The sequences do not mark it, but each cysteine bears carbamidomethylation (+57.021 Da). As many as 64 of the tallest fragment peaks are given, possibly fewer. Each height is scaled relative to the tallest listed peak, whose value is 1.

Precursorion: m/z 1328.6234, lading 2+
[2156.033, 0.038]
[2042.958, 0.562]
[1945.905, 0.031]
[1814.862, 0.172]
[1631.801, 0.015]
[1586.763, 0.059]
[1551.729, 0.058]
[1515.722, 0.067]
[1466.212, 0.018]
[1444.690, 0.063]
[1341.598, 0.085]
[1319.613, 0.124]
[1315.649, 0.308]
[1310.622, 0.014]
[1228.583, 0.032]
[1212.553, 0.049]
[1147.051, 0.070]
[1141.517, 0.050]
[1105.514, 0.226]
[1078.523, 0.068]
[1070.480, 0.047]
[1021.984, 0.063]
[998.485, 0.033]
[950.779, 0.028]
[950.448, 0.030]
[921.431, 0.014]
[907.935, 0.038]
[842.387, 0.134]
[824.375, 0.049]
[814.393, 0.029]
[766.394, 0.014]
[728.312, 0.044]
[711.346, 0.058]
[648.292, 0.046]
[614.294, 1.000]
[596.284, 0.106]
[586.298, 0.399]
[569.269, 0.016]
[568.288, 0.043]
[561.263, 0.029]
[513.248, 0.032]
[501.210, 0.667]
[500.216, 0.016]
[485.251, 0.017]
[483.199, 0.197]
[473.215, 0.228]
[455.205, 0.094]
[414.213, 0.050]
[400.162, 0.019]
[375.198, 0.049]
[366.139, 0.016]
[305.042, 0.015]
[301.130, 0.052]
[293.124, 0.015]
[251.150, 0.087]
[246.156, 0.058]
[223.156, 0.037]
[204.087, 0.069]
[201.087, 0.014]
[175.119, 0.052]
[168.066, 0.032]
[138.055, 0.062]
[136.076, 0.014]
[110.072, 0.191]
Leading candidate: EAYHLPMPMAAEPLPSSSVSGEEAR
How sure: high
Mods: none | Organism: Homo sapiens | Neutral mass: 2655.232 Da | Residues whose order the peaks leave open: E1-A2, P8-M9, P13-L14, P15-S16, S17-V19, G21-E22
Fragment assignments:
* 110.072 = imm. H
* 136.076 = imm. Y
* 175.119 = y1
* 201.087 = b2
* 223.156 = internal HL-28
* 246.156 = y2
* 251.150 = internal HL
* 301.130 = internal YH
* 375.198 = y3
* 414.213 = internal YHL
* 473.215 = a4
* 483.199 = b4-18
* 485.251 = internal AYHL
* 500.216 = internal PMAAE
* 501.210 = b4
* 561.263 = y5
* 586.298 = a5
* 596.284 = b5-18
* 614.294 = b5
* 648.292 = y6
* 711.346 = b6
* 814.393 = a7
* 824.375 = b7-18
* 842.387 = b7
* 907.935 = y18^2
* 921.431 = y9
* 1021.984 = y20^2
* 1070.480 = b9
* 1078.523 = y21^2
* 1105.514 = y11
* 1141.517 = b10
* 1147.051 = y22^2
* 1212.553 = b11
* 1228.583 = y23^2
* 1315.649 = y13
* 1319.613 = p-18^2
* 1341.598 = b12
* 1444.690 = y14
* 1515.722 = y15
* 1551.729 = b14
* 1586.763 = y16
* 1814.862 = y18
* 1945.905 = y19
* 2042.958 = y20
* 2156.033 = y21

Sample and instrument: Sampled organism(s): Homo sapiens. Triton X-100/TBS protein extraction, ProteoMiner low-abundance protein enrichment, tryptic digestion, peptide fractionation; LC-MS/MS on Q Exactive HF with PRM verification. Recorded for this sample: material: bladder tissue; method: LC-MS/MS, Q Exactive HF. Digestion of the proteins employed trypsin. Fragmentation technique: HCD.